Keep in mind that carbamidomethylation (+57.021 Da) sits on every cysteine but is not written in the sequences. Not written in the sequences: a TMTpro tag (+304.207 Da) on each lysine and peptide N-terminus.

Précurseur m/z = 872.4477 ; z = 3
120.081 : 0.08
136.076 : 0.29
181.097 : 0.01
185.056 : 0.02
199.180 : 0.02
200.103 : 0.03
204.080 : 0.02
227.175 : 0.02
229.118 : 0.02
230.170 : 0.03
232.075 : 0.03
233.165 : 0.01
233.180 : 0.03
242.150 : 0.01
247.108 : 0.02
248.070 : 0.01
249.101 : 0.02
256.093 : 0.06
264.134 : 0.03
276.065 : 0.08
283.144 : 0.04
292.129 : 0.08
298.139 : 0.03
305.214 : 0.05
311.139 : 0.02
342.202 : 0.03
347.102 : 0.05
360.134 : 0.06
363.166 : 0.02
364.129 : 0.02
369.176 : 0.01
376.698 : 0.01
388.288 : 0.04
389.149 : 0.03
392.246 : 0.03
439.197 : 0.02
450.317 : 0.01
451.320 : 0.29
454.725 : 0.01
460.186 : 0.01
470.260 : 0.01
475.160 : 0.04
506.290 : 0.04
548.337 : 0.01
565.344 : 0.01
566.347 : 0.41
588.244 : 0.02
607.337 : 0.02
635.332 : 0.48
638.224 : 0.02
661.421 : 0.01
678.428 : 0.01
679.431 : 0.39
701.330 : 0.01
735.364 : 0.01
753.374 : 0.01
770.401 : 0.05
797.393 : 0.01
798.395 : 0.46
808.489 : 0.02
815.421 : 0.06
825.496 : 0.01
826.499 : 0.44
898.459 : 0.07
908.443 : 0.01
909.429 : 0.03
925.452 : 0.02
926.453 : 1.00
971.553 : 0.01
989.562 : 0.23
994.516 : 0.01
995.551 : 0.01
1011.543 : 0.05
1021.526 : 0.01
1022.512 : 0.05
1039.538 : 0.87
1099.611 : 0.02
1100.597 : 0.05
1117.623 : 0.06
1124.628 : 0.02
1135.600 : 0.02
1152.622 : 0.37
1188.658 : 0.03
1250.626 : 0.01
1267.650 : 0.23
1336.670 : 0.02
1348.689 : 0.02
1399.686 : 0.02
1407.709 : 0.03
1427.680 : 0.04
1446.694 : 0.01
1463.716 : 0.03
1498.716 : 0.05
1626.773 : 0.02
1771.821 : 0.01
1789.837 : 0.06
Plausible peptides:
1. SNEYQLIDCAQYFLDK, probability 0.99
Mods: only the fixed ones | Share of listed intensity explained: 92% | Observed mass: 2614.321 Da
Fragment assignments:
120.081 immonium F
136.076 immonium Y
199.180 internal LI-28
200.103 internal AQ
204.080 internal CA-28
227.175 internal LI
229.118 internal ID
232.075 internal CA
242.150 internal QL
248.070 internal DC-28
264.134 internal YQ-28
276.065 internal DC
283.144 internal YF-28
292.129 internal YQ
305.214 intact tag
311.139 internal YF
342.202 internal LID
347.102 internal DCA
360.134 internal CAQ
363.166 internal AQY
389.149 internal IDC
392.246 b1
439.197 internal QYF
451.320 y1
460.186 internal IDCA
470.260 internal QLID
475.160 internal DCAQ
506.290 b2
548.337 y2-18
566.347 y2
607.337 a3
635.332 b3
661.421 y3-18
679.431 y3
770.401 a4
798.395 b4
808.489 y4-18
826.499 y4
898.459 a5
908.443 b5-18
909.429 b5-17
926.453 b5
971.553 y5-18
989.562 y5
1011.543 a6
1021.526 b6-18
1022.512 b6-17
1039.538 b6
1099.611 y6-18
1100.597 y6-17
1117.623 y6
1124.628 a7
1135.600 b7-17
1152.622 b7
1188.658 y7
1250.626 b8-17
1267.650 b8
1348.689 y8
1399.686 a9
1427.680 b9
1446.694 y9-17
1463.716 y9
1498.716 b10
1626.773 b11
1771.821 b12-18
1789.837 b12

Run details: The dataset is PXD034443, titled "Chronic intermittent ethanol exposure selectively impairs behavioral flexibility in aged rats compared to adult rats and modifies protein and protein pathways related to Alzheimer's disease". Sample: Rattus norvegicus. Sample conditions: material: hippocampus; time: aged (70 weeks old at start); tmt mix: ethanol gavage and water gavage rats; fraction: 1. Proteolysis was carried out with trypsin. Acquired on Q Exactive HF.